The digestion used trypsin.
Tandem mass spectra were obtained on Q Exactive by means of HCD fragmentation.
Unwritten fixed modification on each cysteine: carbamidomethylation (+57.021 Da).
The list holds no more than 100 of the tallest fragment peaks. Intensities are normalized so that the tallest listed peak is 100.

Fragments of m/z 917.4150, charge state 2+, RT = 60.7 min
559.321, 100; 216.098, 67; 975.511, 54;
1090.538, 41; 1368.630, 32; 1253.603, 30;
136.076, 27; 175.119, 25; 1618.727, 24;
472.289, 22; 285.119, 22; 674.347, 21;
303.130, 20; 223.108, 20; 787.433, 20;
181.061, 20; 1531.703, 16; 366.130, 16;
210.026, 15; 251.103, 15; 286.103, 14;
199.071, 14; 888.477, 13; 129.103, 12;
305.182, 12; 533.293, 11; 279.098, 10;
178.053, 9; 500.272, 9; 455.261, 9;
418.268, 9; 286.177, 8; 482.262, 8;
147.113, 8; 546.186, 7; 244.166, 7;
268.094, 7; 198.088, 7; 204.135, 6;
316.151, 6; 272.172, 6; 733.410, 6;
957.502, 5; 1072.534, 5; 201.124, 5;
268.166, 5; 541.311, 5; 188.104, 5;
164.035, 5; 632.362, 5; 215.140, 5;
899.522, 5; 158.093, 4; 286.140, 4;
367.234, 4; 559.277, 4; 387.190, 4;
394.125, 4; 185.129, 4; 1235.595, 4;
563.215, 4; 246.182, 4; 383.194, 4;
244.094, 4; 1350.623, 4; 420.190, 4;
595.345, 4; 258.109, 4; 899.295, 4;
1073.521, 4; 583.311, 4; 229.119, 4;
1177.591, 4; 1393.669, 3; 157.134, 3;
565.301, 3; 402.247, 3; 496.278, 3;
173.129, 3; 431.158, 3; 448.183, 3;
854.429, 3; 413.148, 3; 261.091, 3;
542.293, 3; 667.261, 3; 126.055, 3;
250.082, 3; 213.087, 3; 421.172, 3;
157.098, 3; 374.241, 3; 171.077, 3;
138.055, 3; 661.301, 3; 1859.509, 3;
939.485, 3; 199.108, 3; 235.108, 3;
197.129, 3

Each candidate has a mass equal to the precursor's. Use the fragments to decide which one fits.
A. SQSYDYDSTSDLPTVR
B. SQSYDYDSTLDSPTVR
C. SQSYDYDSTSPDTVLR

SQSYDYDSTLDSPTVR (B). Looking at matched b and y ions, we get 12 for A, 14 for B and 11 for C.

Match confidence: 0.99
Fragment ions:
Imm-Y	136.08
y1-NH3	158.09
internal TV-CO	173.13
y1	175.12
a2	188.10
internal TL-H2O	197.13
b2-H2O	198.09
b2-NH3	199.07
internal PT	199.11
internal TV	201.12
internal TL	215.14
b2	216.10
internal SY-CO	223.11
internal LD	229.12
internal SY	251.10
internal YD	279.10
b3-H2O	285.12
b3-NH3	286.10
internal SPT	286.14
b3	303.13
internal LDS	316.15
internal SYD	366.13
internal DYD	394.13
b4-H2O	448.18
y4-NH3	455.26
y4	472.29
y5-H2O	541.31
y5-NH3	542.29
y5	559.32
b5-H2O	563.22
y6	674.35
y7	787.43
y8	888.48
y9-H2O	957.50
y9	975.51
y10-H2O	1072.53
y10-NH3	1073.52
y10	1090.54
y11-H2O	1235.60
y11	1253.60
y12-H2O	1350.62
y12	1368.63
y13	1531.70
y14	1618.73